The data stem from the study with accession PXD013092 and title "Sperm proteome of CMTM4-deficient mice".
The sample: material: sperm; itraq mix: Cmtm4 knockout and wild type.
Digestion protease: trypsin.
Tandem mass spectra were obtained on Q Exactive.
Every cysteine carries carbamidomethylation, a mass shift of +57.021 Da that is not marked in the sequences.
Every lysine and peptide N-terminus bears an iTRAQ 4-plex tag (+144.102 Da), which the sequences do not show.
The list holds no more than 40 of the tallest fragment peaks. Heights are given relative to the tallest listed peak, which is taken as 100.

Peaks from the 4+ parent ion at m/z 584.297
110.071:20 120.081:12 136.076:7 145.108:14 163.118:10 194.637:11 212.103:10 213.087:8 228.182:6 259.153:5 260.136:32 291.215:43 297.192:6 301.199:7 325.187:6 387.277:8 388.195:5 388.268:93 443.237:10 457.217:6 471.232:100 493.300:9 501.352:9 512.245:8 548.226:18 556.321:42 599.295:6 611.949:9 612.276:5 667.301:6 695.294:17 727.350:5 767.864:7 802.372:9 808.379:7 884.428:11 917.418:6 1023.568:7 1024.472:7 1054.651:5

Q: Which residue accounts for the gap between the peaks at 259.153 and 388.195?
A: The residue matching the gap of 129.042 is glutamate (E), residue mass 129.043.

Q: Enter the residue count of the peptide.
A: Residues: 16.

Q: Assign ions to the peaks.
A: 388.268: y2 | 291.215: y1 | 110.071: H immonium | 548.226: b3 | 695.294: b4 | 145.108: intact tag | 120.081: F immonium | 194.637: y2++ | 611.949: b13+++ | 802.372: b11-H2O++ | 501.352: y3 | 213.087: int. PD | 512.245: b10+++ | 767.864: b10++ | 808.379: b5 | 917.418: b13++ | 667.301: a4 | 259.153: b1 | 388.195: b2

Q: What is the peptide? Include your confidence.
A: NECFLSHKDDSPDLPK
Confidence: 0.99

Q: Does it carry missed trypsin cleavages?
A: Missed cleavages: 1; C-terminal to K8.

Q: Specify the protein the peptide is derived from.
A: Albumin (ALB, P02769, Bos taurus), residues 123 to 138.

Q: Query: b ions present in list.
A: b1, b2, b3, b4, b5, b10 and b13.